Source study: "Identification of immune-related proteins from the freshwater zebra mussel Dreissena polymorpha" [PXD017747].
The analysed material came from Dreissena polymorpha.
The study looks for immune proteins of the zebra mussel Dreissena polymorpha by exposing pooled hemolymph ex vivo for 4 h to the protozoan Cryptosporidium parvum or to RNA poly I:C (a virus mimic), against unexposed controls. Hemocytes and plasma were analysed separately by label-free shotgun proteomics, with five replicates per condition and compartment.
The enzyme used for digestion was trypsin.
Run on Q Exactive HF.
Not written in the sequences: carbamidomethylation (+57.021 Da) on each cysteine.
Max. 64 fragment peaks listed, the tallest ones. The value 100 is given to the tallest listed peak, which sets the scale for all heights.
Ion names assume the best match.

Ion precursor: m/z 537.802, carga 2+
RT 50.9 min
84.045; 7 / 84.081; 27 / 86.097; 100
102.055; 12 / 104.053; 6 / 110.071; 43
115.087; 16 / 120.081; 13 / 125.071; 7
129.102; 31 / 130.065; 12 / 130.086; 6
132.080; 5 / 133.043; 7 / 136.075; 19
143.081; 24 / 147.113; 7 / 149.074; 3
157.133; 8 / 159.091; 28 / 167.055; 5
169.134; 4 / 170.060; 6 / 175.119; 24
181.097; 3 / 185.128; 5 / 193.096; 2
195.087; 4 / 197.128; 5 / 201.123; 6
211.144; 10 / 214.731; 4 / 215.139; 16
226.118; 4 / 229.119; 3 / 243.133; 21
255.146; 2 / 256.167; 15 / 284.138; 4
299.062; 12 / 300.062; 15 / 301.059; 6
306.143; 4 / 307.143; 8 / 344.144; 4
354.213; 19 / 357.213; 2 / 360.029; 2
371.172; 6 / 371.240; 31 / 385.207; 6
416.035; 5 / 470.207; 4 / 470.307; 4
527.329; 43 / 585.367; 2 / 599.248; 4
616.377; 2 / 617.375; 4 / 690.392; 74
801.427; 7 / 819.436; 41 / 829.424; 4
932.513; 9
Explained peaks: y1 +R (175.119), y3 +PV (371.240), y4 +V (470.307), y5 +G (527.329), y6 +Y (690.392), y7 +E (819.436), y8 +L (932.513), b2 +AA (143.081), b3 +L (256.167), b4 +E (385.207), y3-NH3 (354.213), b2-H2O (125.071), a2 (115.087), a4 (357.213), int AL-CO (157.133), int VP-CO (169.134), int AL (185.128), int VP (197.128), int LE-CO (215.139), int LE (243.133), imm(E-H2O) (84.045), imm(L/I) (86.097), imm(E) (102.055), imm(Y) (136.075)
Best candidate: AALEYGVPVR (confidence 0.99)
Mods: none
Molecular formula: C49H79N13O14
Calculated monoisotopic mass: 1073.5869 Da
Matched intensity: 61%
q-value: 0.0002
Taxon: Dreissena polymorpha
Observed mass: 1073.589 Da
Residues whose order the peaks leave open: P8-V9